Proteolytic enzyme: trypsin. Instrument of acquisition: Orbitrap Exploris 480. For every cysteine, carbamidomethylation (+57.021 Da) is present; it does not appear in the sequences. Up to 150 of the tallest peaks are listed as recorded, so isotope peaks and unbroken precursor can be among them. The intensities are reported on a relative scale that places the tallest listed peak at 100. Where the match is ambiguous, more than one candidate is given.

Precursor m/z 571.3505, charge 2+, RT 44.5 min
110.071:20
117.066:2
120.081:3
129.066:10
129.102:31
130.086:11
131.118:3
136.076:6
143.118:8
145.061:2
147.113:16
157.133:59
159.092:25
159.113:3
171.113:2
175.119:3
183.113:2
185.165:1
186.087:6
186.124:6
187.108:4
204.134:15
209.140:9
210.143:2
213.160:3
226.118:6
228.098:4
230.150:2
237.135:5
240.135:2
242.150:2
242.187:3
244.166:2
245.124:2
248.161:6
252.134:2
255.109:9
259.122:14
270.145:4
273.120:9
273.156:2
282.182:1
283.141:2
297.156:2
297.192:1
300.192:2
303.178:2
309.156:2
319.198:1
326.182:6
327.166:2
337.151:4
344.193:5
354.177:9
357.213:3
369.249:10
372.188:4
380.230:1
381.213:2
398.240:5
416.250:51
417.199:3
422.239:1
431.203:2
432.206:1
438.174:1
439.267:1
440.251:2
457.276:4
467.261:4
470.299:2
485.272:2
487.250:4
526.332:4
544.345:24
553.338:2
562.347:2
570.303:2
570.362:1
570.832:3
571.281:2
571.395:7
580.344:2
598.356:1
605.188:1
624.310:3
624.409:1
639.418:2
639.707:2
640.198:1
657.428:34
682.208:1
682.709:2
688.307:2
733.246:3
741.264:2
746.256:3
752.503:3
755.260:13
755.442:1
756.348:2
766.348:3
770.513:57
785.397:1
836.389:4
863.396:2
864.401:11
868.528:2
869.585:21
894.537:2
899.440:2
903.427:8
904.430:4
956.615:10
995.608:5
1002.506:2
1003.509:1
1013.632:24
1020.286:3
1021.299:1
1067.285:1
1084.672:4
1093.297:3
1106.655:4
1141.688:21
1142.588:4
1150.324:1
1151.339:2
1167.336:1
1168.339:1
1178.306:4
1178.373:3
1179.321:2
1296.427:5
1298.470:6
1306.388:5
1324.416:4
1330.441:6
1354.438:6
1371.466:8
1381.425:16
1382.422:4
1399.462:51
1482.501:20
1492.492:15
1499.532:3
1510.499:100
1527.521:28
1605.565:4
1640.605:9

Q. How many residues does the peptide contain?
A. A total of 12 residues.

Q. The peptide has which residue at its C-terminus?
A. K, that is, lysine.

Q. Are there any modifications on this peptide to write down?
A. None.

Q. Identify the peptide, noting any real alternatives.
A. GAGSVLLKPATK
Match probability: 99%

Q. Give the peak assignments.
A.
ion	m/z
b2	129.066
y1-H2O	129.102
y1-NH3	130.086
y1	147.113
b3	186.087
y2-H2O	230.150
a4	245.124
y2	248.161
int PAT-H2O	252.134
b4-H2O	255.109
int PAT	270.145
b4	273.120
int SVL-H2O	282.182
int KPA	297.192
int SVL	300.192
y3	319.198
a5	344.193
b5-H2O	354.177
int GSVL	357.213
b5	372.188
y4-H2O	398.240
y4	416.250
a6	457.276
b6-H2O	467.261
y9-NH3^2	470.299
b6	485.272
y5-H2O	526.332
y5	544.345
prec-H2O^2	562.347
a7	570.362
b7-H2O	580.344
b7	598.356
y6-H2O	639.418
y6	657.428
y7-H2O	752.503
y7	770.513
y8	869.585
b10	894.537
y9	956.615
y10	1013.632
y11	1084.672
prec	1141.688

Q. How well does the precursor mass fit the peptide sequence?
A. Referenced to the computed m/z of 571.3506, the error is -0.2 ppm.